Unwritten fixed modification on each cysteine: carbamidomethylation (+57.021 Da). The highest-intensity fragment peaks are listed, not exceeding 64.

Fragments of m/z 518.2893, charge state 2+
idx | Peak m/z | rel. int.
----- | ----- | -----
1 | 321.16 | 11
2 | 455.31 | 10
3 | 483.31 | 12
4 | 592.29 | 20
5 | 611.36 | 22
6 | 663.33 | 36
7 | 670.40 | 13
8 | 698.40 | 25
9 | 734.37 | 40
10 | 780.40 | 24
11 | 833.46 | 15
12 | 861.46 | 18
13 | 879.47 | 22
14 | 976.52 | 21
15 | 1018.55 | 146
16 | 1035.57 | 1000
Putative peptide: RVNIQSYR 90%
PTMs: none
Elemental formula: C44H74N16O13
Calculated monoisotopic mass: 1034.5621 Da
Mass error: +1.9 ppm
Stretches of unproven order: N3-I4
Identified fragments: 321.16 -> y2-NH3, 455.31 -> a4, 483.31 -> b4, 611.36 -> b5, 670.40 -> a6, 698.40 -> b6, 780.40 -> y6, 833.46 -> a7, 861.46 -> b7, 879.47 -> y7, 1035.57 -> prec

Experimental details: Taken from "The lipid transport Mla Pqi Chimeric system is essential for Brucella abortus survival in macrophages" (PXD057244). Biological source: Brucella abortus. Sample details: material: cell lysate; extract: Strep-tag affinity pull-down of MpcA (MagStrep XT beads). Proteolysis: trypsin. Mass spectrometer used: timsTOF Pro.